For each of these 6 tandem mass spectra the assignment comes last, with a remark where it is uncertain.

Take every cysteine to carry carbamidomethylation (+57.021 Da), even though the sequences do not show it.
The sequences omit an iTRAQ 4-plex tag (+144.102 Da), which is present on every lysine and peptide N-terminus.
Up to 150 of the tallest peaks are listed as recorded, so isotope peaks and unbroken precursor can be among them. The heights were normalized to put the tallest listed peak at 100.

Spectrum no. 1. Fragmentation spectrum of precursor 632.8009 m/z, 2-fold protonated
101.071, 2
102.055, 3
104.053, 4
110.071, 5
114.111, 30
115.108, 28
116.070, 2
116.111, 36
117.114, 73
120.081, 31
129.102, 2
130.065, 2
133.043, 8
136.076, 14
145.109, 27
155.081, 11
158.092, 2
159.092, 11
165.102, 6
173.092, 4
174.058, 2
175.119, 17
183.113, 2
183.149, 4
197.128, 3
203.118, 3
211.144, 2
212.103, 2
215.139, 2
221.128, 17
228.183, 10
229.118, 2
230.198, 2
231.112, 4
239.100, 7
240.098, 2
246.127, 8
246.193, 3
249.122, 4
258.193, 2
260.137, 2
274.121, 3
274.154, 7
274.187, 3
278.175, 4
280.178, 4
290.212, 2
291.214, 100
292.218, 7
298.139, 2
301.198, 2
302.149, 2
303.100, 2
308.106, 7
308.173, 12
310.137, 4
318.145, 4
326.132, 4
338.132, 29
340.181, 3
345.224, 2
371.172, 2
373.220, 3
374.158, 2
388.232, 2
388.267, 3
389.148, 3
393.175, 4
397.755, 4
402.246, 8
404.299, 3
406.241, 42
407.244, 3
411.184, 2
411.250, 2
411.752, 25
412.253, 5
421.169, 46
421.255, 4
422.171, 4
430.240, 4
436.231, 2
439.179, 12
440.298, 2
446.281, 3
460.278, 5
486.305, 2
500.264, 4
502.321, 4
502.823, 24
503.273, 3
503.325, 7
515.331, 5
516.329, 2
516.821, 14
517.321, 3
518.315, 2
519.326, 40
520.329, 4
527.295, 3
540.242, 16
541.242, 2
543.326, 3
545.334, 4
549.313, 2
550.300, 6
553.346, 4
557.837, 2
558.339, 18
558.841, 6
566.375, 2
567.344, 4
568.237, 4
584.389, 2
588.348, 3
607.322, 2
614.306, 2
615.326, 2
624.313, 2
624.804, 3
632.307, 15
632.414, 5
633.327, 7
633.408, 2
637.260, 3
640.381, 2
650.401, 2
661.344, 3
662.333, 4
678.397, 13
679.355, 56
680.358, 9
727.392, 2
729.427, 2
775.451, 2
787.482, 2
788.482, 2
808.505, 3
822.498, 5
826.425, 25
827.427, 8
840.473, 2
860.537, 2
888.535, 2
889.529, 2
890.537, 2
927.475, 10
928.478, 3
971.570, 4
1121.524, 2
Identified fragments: -
Best match: unidentified

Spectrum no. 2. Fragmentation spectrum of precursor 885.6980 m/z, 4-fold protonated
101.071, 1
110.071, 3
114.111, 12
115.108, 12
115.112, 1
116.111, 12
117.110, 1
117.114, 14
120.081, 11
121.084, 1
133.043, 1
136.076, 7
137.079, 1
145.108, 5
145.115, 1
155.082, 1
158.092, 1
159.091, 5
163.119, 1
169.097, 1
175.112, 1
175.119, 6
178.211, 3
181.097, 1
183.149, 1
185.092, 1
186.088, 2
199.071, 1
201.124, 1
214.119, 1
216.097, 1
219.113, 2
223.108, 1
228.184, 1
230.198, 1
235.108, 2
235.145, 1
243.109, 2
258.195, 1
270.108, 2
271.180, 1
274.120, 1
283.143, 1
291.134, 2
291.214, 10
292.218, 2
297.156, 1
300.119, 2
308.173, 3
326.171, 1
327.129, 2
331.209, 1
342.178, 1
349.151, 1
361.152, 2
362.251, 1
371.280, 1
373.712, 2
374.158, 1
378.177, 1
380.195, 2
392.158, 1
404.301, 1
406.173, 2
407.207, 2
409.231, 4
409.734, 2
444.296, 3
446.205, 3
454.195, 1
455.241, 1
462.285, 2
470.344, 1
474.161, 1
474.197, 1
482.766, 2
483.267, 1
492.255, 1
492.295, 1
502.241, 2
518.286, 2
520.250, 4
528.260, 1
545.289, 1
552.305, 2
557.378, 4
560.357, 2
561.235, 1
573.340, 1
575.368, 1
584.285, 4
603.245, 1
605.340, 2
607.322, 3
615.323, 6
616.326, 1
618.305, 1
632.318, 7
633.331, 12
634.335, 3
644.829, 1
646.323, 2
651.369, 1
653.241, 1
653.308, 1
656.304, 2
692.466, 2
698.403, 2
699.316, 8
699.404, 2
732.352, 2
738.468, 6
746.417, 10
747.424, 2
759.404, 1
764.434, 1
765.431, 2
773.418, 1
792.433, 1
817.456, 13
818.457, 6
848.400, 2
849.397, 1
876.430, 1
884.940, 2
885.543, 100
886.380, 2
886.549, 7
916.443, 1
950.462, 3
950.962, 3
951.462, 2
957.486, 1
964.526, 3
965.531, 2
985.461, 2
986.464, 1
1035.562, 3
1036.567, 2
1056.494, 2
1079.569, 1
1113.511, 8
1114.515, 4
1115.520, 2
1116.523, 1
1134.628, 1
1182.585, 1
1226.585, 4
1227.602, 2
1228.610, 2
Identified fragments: -
Best match: unassigned

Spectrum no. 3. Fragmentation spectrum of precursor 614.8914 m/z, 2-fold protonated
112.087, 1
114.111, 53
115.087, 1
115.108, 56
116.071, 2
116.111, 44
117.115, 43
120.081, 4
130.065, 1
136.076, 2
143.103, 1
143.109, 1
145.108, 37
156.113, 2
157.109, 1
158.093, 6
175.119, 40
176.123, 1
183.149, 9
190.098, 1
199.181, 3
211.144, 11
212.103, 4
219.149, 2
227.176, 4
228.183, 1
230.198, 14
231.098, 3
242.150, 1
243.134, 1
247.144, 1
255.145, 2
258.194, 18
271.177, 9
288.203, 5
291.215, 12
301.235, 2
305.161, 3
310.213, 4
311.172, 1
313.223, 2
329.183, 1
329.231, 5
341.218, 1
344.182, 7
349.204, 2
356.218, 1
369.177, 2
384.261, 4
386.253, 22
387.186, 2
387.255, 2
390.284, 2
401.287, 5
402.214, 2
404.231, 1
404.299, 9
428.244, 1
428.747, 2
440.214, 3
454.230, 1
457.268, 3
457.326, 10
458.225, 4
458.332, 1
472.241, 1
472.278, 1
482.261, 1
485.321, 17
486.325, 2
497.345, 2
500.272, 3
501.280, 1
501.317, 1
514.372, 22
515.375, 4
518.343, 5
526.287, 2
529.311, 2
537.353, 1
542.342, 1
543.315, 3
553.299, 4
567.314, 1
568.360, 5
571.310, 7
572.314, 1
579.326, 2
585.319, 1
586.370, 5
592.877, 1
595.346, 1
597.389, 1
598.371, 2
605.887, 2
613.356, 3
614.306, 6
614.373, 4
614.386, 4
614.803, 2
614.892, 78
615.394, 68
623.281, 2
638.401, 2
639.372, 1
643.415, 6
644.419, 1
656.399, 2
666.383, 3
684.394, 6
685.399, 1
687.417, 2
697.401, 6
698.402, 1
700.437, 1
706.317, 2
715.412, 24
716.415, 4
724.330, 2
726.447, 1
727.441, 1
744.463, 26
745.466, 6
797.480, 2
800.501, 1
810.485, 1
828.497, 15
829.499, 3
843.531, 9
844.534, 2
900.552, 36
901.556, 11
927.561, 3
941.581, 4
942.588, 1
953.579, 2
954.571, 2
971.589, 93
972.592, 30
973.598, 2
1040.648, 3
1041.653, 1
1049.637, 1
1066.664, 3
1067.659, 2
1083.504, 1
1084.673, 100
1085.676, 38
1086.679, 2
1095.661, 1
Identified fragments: y1 +R at 175.12, y2 +L at 288.20, y3 +L at 401.29, y4 +L at 514.37, y8 at 971.59, b1 +L at 258.19, b5 at 715.41, b6 +L at 828.50, b7 +L at 941.58, y1-H2O at 157.11, y1-NH3 at 158.09, y2-NH3 at 271.18, y3-NH3 at 384.26, y4-NH3 at 497.35, y8-H2O at 953.58, b5-H2O at 697.40, b6-H2O at 810.49, a1 at 230.20, a5 at 687.42, a6 at 800.50, prec-H2O++ at 605.89, prec++ at 614.89, int. TQEV at 458.23, immonium R-NH3 at 112.09, intact tag at 145.11, tag reporter at 114.11, tag reporter at 115.11, tag reporter at 116.11, tag reporter at 117.12, y1 iso1 at 176.12, y4 iso1 at 515.38, prec++ iso1 at 615.39, b5-H2O iso1 at 698.40, b5 iso1 at 716.42, b6 iso1 at 829.50, b7 iso1 at 942.59, y8 iso1 at 972.59, y8 iso2 at 973.60
Best match: LTQEVLLLR, 25%; or LQTEVLLLR, 25%; or LTQVELLLR, 15%
The order of two neighbouring residues is in doubt.

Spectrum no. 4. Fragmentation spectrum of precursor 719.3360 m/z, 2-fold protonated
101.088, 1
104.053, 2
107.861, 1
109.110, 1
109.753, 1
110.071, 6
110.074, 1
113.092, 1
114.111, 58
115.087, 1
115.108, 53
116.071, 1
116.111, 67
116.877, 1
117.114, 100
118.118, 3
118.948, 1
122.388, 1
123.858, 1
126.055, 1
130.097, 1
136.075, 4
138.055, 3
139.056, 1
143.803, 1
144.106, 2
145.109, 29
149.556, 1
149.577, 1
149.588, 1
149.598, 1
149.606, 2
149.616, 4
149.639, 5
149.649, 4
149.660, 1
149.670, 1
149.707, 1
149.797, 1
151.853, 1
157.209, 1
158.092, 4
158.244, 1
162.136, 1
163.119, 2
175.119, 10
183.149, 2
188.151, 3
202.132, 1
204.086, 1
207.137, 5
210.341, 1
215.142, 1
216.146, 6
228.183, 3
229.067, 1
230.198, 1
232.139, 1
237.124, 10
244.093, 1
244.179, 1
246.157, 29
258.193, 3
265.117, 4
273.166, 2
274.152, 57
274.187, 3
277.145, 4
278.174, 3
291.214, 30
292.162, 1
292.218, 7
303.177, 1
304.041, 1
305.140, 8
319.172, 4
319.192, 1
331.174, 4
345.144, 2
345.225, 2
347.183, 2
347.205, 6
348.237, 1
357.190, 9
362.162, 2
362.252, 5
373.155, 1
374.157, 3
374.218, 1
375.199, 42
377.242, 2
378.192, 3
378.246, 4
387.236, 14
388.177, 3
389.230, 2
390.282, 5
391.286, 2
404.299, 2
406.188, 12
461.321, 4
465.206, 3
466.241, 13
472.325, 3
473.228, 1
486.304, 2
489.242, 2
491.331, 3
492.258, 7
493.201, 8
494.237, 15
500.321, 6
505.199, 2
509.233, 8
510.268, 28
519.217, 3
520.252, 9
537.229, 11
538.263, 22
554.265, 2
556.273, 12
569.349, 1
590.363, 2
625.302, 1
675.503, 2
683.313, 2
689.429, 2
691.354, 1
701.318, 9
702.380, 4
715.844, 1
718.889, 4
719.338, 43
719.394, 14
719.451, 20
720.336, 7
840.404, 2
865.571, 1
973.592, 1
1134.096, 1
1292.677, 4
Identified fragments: -
Best match: no peptide assigned

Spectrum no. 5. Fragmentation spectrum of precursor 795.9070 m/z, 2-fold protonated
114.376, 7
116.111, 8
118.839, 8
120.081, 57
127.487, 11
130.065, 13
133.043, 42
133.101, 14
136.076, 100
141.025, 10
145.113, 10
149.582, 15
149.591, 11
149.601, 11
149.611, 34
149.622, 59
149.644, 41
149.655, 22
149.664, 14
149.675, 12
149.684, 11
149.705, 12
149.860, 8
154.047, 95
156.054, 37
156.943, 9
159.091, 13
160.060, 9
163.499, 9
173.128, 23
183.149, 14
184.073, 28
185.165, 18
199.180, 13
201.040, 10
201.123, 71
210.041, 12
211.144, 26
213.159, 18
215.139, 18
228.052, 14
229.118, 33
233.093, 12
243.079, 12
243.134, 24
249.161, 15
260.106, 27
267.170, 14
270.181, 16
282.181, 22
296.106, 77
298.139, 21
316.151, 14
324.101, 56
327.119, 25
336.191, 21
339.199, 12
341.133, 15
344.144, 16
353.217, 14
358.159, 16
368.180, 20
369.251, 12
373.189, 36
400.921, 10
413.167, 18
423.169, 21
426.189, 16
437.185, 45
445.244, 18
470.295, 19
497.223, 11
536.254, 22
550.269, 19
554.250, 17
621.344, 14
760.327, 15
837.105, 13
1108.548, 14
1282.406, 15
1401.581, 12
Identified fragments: -
Best match: no reliable match

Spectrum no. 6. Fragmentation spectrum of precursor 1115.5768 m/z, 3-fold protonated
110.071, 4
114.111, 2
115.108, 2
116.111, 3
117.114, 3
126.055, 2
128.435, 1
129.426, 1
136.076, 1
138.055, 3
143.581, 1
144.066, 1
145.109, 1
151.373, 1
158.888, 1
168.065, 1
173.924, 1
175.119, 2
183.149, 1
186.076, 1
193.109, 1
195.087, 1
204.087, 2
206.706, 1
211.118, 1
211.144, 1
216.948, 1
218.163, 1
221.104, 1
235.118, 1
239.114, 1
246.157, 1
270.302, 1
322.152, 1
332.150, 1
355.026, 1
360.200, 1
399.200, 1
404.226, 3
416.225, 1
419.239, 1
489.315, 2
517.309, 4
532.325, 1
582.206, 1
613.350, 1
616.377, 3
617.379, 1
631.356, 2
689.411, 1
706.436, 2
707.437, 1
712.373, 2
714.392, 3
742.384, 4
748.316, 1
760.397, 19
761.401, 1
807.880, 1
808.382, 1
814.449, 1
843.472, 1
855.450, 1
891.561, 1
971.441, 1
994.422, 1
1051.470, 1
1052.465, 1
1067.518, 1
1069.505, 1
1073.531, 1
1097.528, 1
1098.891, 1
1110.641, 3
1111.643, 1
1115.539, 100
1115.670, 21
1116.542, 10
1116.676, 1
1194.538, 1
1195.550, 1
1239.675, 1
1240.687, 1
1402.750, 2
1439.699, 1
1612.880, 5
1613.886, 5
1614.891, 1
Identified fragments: -
Best match: unidentified

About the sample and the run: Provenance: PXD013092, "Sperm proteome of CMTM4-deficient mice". Organism(s): Mus musculus. Sample details: material: sperm; itraq mix: Cmtm4 knockout and wild type. Digest: trypsin. The mass spectrometer used for acquisition was Q Exactive.